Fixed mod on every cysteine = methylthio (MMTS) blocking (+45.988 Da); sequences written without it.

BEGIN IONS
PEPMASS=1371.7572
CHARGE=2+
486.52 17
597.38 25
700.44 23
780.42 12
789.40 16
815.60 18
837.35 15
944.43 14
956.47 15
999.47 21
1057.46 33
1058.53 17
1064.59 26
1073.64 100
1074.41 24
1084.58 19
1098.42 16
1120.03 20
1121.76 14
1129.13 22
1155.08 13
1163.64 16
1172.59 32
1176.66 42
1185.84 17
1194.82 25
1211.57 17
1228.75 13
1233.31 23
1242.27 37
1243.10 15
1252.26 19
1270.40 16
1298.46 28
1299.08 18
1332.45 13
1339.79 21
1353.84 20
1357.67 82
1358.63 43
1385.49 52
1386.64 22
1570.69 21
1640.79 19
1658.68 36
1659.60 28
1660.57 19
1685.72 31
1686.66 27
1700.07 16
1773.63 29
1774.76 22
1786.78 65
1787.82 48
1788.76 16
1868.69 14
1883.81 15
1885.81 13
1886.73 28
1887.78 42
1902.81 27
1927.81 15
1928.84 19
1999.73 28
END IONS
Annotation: y6 = 700.44 | y7 +D = 815.60 | y8 +E = 944.43 | y9 +L = 1057.46 | y10 +D = 1172.59 | y12 +GK = 1357.67 | y14 +WD = 1658.68 | y15 +K = 1786.78 | y18++ +PFD = 1073.64 | y20++ +LE = 1194.82 | b5 = 597.38 | b8 +PFD = 956.47 | b9 +K = 1084.58 | b10 +W = 1270.40 | b11 +D = 1385.49 | b13 +GK = 1570.69 | b14 +D = 1685.72 | b16 +LE = 1927.81 | y14-H2O = 1640.79 | y16-H2O = 1883.81 | b19++ or y19-H2O++ = 1129.13 | b21++ or y21-H2O++ = 1242.27 | y9 13C = 1058.53 | y12 13C = 1358.63 | b11 13C = 1386.64 | y14 13C = 1659.60 | b14 13C = 1686.66 | y15 13C = 1787.82 | b16 13C = 1928.84
First choice: LQLLEPFDKWDGKDLEDLTILIK
Reliability: confident, 99%
Alternatives: none
Mods: none; Theoretical neutral mass: 2741.4891 Da; Precursor error: +3.9 ppm; Observed mass: 2741.500 Da; Residues the ladder does not order: L1-L3, L4-E5, P6-D8, G12-K13, L18-K23

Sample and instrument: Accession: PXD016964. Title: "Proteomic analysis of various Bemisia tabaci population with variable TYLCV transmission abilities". Material from Bemisia tabaci was analysed. Sample conditions: material: whole adult insects; medium: cotton seedlings. The protease used was trypsin. The instrument in this experiment was LTQ Orbitrap Velos. Fragment tolerance: 0.5 m/z.